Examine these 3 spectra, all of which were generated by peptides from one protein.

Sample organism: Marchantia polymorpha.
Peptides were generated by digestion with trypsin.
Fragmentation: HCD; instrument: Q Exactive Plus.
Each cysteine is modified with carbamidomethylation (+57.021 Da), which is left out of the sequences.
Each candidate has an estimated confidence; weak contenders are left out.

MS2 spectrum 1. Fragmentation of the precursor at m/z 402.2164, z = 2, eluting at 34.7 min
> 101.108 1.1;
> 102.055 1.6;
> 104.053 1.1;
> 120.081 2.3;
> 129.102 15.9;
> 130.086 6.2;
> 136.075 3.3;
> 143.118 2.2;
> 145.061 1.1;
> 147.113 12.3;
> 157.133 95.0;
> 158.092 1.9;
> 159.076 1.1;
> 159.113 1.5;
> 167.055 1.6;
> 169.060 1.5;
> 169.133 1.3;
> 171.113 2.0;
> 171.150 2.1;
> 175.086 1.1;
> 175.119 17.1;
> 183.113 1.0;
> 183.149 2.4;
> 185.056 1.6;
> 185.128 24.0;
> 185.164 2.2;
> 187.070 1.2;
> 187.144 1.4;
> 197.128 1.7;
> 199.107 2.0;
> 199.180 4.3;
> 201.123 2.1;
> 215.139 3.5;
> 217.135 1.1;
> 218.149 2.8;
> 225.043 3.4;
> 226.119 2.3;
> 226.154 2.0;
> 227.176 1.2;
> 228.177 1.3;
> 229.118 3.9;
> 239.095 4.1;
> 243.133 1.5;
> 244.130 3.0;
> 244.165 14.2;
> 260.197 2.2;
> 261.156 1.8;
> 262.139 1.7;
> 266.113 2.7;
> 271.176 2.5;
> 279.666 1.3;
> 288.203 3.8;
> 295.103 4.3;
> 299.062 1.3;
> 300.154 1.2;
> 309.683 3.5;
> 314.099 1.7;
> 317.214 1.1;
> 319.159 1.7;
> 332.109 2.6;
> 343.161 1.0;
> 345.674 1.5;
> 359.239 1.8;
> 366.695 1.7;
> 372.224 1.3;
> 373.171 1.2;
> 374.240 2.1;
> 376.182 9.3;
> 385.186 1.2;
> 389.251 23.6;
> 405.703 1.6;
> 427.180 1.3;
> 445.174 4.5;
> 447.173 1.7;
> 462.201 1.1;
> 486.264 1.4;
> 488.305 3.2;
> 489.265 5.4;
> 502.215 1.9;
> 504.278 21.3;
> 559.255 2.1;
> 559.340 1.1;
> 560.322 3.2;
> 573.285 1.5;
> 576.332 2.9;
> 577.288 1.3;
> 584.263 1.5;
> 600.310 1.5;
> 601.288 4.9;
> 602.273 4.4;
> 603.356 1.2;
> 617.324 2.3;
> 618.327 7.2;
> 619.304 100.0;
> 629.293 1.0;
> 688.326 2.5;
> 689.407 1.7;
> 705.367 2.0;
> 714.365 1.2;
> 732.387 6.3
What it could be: {"ALDDTLR": "near certain, 99%"}
Fragment annotation: 175.12 y1; 288.20 y2; 389.25 y3; 504.28 y4; 619.30 y5; 732.39 y6; 366.70 y6^2; 185.13 b2; 300.15 b3; 158.09 y1-NH3; 271.18 y2-NH3; 372.22 y3-NH3; 486.26 y4-H2O; 244.13 y4-NH3^2; 601.29 y5-H2O; 602.27 y5-NH3; 157.13 a2; 187.14 TL-CO internal; 197.13 TL-H2O internal; 201.12 LD-CO internal; 215.14 TL internal; 229.12 LD internal; 314.10 DDT-H2O internal; 332.11 DDT internal

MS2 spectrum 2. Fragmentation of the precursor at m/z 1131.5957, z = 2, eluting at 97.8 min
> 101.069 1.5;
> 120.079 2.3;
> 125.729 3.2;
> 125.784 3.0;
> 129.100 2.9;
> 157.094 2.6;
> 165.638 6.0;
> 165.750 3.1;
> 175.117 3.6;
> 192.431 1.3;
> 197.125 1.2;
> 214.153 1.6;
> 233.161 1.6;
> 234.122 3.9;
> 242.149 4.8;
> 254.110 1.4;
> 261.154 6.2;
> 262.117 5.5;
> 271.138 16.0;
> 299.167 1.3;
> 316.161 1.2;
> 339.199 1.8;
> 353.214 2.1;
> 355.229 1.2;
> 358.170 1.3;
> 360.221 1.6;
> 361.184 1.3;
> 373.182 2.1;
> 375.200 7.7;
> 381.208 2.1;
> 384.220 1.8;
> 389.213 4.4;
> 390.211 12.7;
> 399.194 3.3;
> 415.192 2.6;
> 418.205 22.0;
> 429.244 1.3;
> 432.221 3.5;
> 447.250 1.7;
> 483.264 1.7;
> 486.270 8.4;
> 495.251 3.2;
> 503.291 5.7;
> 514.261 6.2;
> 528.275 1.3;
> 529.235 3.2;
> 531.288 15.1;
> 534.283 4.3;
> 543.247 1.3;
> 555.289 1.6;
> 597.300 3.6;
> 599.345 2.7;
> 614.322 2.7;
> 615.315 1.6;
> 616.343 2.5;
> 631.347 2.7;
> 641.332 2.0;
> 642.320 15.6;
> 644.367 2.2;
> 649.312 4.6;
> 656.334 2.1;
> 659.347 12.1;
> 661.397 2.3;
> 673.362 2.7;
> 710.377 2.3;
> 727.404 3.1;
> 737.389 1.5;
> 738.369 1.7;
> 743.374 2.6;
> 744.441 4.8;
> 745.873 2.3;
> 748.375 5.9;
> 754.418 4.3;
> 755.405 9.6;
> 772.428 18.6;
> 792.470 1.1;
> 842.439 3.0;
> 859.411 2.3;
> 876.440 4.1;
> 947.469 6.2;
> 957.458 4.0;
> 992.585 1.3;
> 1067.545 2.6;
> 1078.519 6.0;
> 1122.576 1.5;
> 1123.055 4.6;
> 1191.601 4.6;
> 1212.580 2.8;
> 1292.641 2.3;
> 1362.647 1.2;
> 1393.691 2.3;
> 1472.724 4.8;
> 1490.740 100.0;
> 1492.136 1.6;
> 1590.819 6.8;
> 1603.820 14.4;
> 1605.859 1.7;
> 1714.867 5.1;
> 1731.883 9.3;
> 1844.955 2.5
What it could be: {"GVNFIQIPTTLMAQVDSSVGGK": "near certain, 99%"}
Fragment annotation: 261.15 y3; 360.22 y4; 447.25 y5; 534.28 y6; 649.31 y7; 748.38 y8; 876.44 y9; 947.47 y10; 1078.52 y11; 1191.60 y12; 1292.64 y13; 1393.69 y14; 1490.74 y15; 745.87 y15^2; 1603.82 y16; 1731.88 y17; 1844.96 y18; 157.09 b2; 271.14 b3; 418.21 b4; 531.29 b5; 659.35 b6; 772.43 b7; 429.24 y5-H2O; 859.41 y9-NH3; 1472.72 y15-H2O; 1714.87 y17-NH3; 254.11 b3-NH3; 514.26 b5-NH3; 641.33 b6-H2O; 642.32 b6-NH3; 754.42 b7-H2O; 755.41 b7-NH3; 129.10 a2; 390.21 a4; 503.29 a5; 631.35 a6; 1122.58 prec-H2O^2; 214.15 IQ-CO internal; 234.12 NF-CO internal; 242.15 IQ internal; 262.12 NF internal; 299.17 AQV internal; 339.20 QIP internal; 355.23 IQI internal; 361.18 VNF internal; 375.20 NFI internal; 389.21 FIQ internal; 615.32 PTTLMA internal; 101.07 immonium Q; 120.08 immonium F

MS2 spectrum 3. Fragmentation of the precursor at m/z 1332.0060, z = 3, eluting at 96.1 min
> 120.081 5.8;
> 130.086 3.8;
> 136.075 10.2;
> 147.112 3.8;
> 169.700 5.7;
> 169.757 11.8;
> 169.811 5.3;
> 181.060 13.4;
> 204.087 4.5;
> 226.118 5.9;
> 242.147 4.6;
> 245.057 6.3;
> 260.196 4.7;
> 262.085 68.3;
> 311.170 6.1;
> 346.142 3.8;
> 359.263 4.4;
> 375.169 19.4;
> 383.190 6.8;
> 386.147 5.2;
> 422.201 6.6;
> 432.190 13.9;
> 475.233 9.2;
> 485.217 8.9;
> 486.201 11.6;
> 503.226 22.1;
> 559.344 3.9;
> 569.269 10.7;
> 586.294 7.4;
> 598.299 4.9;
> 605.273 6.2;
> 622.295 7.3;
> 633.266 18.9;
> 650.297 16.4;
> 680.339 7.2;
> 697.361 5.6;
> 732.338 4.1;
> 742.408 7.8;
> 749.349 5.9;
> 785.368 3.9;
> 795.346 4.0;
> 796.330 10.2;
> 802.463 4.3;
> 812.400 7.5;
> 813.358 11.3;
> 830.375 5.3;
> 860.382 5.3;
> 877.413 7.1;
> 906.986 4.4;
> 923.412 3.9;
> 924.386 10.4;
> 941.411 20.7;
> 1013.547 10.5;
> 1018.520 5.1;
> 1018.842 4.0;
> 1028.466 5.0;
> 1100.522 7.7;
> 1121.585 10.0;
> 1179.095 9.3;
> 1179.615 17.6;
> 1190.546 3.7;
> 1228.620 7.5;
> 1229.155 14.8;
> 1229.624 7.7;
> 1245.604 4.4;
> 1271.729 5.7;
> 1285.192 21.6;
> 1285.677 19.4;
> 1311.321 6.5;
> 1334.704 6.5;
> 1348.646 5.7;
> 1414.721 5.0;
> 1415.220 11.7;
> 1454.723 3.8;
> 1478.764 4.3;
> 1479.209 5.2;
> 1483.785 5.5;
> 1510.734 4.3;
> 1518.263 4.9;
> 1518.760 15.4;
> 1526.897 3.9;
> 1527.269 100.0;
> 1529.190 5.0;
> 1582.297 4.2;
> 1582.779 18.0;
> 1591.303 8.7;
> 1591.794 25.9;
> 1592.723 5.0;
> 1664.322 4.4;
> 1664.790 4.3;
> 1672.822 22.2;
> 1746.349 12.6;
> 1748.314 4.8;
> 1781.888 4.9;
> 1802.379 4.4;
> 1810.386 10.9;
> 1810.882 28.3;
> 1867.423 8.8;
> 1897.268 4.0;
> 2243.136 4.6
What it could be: {"NM(+15.99)IGAFYQPQCVLVDTDTLNTLPDRELASGVAEVIK": "near certain, 99%"}
Fragment annotation: 147.11 y1; 260.20 y2; 359.26 y3; 559.34 y5; 802.46 y8; 1271.73 y12; 1483.79 y14; 742.41 y14^2; 1013.55 y19^2; 1121.59 y21^2; 1179.10 y22^2; 1285.19 y24^2; 1334.70 y25^2; 1414.72 y26^2; 1478.76 y27^2; 1527.27 y28^2; 1591.30 y29^2; 1781.89 y32^2; 1810.39 y33^2; 262.09 b2; 375.17 b3; 432.19 b4; 503.23 b5; 650.30 b6; 813.36 b7; 941.41 b8; 130.09 y1-NH3; 1518.26 y28-H2O^2; 1518.76 y28-NH3^2; 1582.30 y29-H2O^2; 1582.78 y29-NH3^2; 1664.32 y30-NH3^2; 245.06 b2-NH3; 311.17 b3-CH4SO; 485.22 b5-H2O; 486.20 b5-NH3; 586.29 b6-CH4SO; 633.27 b6-NH3; 795.35 b7-H2O; 796.33 b7-NH3; 877.41 b8-CH4SO; 923.41 b8-H2O; 924.39 b8-NH3; 475.23 a5; 622.30 a6; 226.12 QP internal; 242.15 IGA internal; 386.15 PQC internal; 598.30 PQCVL internal; 120.08 immonium F; 136.08 immonium Y; 1415.22 y26^2+i; 1591.79 y29^2+i; 1810.88 y33^2+i

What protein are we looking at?
3-dehydroquinate synthase (AXG93_4324s1570, A0A176W020).

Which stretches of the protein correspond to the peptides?
GVNFIQIPTTLMAQVDSSVGGK (226-247), NMIGAFYQPQCVLVDTDTLNTLPDRELASGVAEVIK (257-292), ALDDTLR (480-486).

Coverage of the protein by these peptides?
65 of 491 residues; coverage 13%.